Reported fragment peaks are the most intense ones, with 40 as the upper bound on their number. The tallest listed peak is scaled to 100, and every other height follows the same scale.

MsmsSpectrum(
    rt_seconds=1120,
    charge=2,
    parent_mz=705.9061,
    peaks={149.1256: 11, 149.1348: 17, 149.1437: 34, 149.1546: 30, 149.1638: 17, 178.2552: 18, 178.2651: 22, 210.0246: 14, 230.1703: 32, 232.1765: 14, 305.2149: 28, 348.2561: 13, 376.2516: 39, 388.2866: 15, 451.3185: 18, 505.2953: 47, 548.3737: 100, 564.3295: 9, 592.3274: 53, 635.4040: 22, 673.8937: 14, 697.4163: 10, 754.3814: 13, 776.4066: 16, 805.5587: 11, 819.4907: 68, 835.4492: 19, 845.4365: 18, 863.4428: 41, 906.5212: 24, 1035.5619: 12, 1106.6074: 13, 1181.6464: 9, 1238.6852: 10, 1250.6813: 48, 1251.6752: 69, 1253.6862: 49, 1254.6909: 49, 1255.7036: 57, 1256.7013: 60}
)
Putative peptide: [TMTpro]-AESPSSPK[TMTpro]
Conf.: 99%
Modifications: a TMTpro tag on the N-terminus and a TMTpro tag on K8
Chemical formula: C49[13C]14H105N11[15N]4O20
Theoretical neutral mass: 1409.8011 Da
Matched intensity: 45%
Organism: Mus musculus
Observed mass: 1409.798 Da
Peptide ends: one end was not made by the enzyme
Order not shown by the fragments: P4-S5
Ion assignments:
mz,ion
548.3737,y2
819.4907,y5
592.3274,b3
505.2953,b2
863.4428,b6
376.2516,b1
305.2149,whole tag
906.5212,y6
635.4040,y3
835.4492,a6
845.4365,b6-H2O
451.3185,y1
776.4066,b5
348.2561,a1
1035.5619,y7
564.3295,a3

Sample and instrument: This sample is of Mus musculus origin. The study asks how mutant CHCHD10 drives metabolic rewiring and the mitochondrial integrated stress response in the heart before bioenergetic failure. Heart tissue from CHCHD10 knock-in mutant mice and wild-type controls was profiled by proteomics. The proteins underwent trypsin digestion. The instrument in this experiment was Orbitrap Fusion Lumos; ions were fragmented by HCD.